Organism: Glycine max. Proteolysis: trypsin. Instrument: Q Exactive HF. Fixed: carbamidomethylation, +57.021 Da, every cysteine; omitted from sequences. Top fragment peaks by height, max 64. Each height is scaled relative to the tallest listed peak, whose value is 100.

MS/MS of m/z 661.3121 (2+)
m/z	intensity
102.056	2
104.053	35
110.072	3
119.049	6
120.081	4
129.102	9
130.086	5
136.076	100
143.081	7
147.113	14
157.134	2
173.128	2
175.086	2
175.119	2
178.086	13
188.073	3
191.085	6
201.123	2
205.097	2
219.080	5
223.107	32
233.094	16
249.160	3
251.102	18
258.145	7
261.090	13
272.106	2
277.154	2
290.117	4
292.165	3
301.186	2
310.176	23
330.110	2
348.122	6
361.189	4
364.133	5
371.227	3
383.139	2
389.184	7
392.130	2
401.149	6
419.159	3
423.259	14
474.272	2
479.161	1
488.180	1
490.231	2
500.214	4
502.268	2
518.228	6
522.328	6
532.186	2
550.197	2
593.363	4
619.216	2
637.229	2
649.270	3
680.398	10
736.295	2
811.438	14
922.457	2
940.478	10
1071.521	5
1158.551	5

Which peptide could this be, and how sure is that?
YSMEMSAVIYK, secure, 99%

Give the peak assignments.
{"immonium E": 102.056, "immonium M": 104.053, "y1-H2O": 129.102, "y1-NH3": 130.086, "immonium Y": 136.076, "y1": 147.113, "int. SM-CO": 191.085, "int. SM": 219.080, "a2": 223.107, "b2-H2O": 233.094, "int. IY-CO": 249.160, "b2": 251.102, "int. SAV": 258.145, "int. ME": 261.090, "int. MSA-H2O": 272.106, "int. IY": 277.154, "int. MSA": 290.117, "y2-H2O": 292.165, "y2": 310.176, "int. SME-H2O": 330.110, "int. SME": 348.122, "b3-H2O": 364.133, "int. SAVI": 371.227, "int. MSAV": 389.184, "int. MEM": 392.130, "int. EMSA": 419.159, "y3": 423.259, "int. SMEM": 479.161, "y4": 522.328, "y5": 593.363, "y6": 680.398, "y7": 811.438, "y8": 940.478, "y9": 1071.521, "y10": 1158.551}